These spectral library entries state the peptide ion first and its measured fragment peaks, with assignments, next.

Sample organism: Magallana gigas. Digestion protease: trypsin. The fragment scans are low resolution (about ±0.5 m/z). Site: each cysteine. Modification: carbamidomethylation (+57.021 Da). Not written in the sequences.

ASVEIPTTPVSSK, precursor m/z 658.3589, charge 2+
mz[240.21]=2 [b3-H2O+]
mz[342.32]=2
mz[369.26]=3 [b4-H2O+]
mz[383.39]=2
mz[387.39]=6
mz[411.30]=3
mz[429.38]=2
mz[448.38]=2
mz[454.29]=2
mz[455.33]=2
mz[464.13]=3
mz[472.35]=6 [a5+]
mz[476.32]=2
mz[482.31]=15 [b5-H2O+]
mz[483.27]=4
mz[500.31]=29 [b5+]
mz[501.36]=5 [b5+ isotope]
mz[517.32]=5 [y5+]
mz[526.83]=2
mz[575.18]=11
mz[579.51]=5
mz[584.14]=6
mz[584.95]=4
mz[592.53]=2
mz[594.50]=2
mz[597.33]=3 [b6+]
mz[601.42]=11 [y6-NH3+]
mz[614.43]=2
mz[615.59]=8
mz[618.13]=2
mz[622.53]=3
mz[623.46]=2
mz[631.58]=4
mz[632.25]=6
mz[636.60]=2
mz[637.59]=4
mz[639.54]=3
mz[640.45]=11
mz[642.20]=2
mz[647.00]=4
mz[648.04]=2
mz[649.12]=17 [parent-H2O++]
mz[650.04]=9
mz[681.73]=2
mz[688.90]=3
mz[744.56]=2
mz[767.60]=3
mz[769.05]=5
mz[799.61]=4
mz[816.49]=100 [y8+]
mz[817.47]=29 [y8+ isotope]
mz[851.67]=2
mz[854.67]=2
mz[859.90]=2
mz[860.58]=3
mz[862.03]=9
mz[862.96]=3
mz[880.97]=2
mz[929.55]=9 [y9+]
mz[930.65]=4 [y9+ isotope]
mz[1058.70]=4 [y10+]
mz[1059.66]=2 [y10+ isotope]
mz[1070.51]=2
mz[1071.54]=2
Confidence: 99%

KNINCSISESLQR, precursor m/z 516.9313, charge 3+
mz[175.12]=8 [y1+]
mz[303.24]=9 [y2+]
mz[350.35]=6
mz[351.38]=9
mz[359.29]=10 [b6++]
mz[360.36]=16 [y6++]
mz[392.96]=9
mz[401.66]=19
mz[402.34]=5
mz[403.38]=6
mz[406.91]=28
mz[416.03]=31 [b7++ or y3+]
mz[416.99]=8
mz[430.46]=8
mz[450.45]=6
mz[451.46]=8
mz[457.12]=7
mz[459.07]=28
mz[459.93]=10
mz[480.45]=9
mz[482.10]=13
mz[488.23]=6
mz[490.63]=100
mz[494.02]=6
mz[495.04]=7
mz[496.98]=7
mz[498.35]=9
mz[499.30]=21
mz[500.32]=9
mz[501.52]=10
mz[503.29]=16 [y4+]
mz[504.41]=10
mz[505.32]=26
mz[506.34]=7
mz[507.56]=63
mz[508.35]=76
mz[527.34]=7
mz[542.18]=16
mz[545.22]=9
mz[555.77]=13
mz[556.51]=6
mz[567.36]=13 [b10++]
mz[570.07]=12
mz[574.34]=8
mz[575.37]=6
mz[588.21]=14
mz[614.65]=8
mz[615.36]=6
mz[623.94]=7 [b11++]
mz[632.25]=12 [y5+]
mz[646.32]=10
mz[679.38]=6
mz[682.95]=6
mz[688.00]=14 [b12++]
mz[701.40]=11
mz[702.38]=9
mz[712.32]=6
mz[717.20]=11 [b6+]
mz[718.13]=6 [b6+ isotope]
mz[719.34]=45 [y6+]
mz[720.34]=15 [y6+ isotope]
mz[807.36]=7
mz[830.39]=15 [b7+]
mz[832.40]=8 [y7+]
Confidence: 99%